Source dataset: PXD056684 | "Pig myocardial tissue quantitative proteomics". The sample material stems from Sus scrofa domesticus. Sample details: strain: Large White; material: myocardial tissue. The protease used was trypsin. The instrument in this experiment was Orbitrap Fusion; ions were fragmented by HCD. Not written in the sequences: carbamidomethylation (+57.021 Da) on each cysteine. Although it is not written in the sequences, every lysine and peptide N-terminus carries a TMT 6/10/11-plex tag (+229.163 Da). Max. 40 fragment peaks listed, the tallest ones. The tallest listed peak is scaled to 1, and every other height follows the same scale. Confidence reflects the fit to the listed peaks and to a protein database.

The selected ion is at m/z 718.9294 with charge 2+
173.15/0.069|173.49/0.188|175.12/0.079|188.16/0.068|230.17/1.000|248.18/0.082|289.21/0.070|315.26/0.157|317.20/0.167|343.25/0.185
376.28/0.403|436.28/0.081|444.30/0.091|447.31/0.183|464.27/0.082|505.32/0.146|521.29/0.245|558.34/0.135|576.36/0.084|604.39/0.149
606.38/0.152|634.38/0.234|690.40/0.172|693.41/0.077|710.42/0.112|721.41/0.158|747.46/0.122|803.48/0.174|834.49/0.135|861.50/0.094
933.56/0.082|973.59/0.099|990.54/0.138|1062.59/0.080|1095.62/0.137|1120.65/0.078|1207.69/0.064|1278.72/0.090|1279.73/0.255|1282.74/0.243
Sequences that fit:
  SFGILNEAK - 0.99
PTMs: only the fixed ones | Calculated monoisotopic mass: 1435.8441 Da | Mass error: +0.1 ppm | Explained intensity: 58% | Bonds covered: 8 of 8 | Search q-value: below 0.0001 | Order taken from the database: none
Peak identities:
230.17 intact tag
289.21 a1
317.20 b1
376.28 y1
436.28 a2
447.31 y2
464.27 b2
521.29 b3
558.34 y3-H2O
576.36 y3
606.38 a4
634.38 b4
690.40 y4
747.46 b5
803.48 y5
861.50 b6
973.59 y7
990.54 b7
1120.65 y8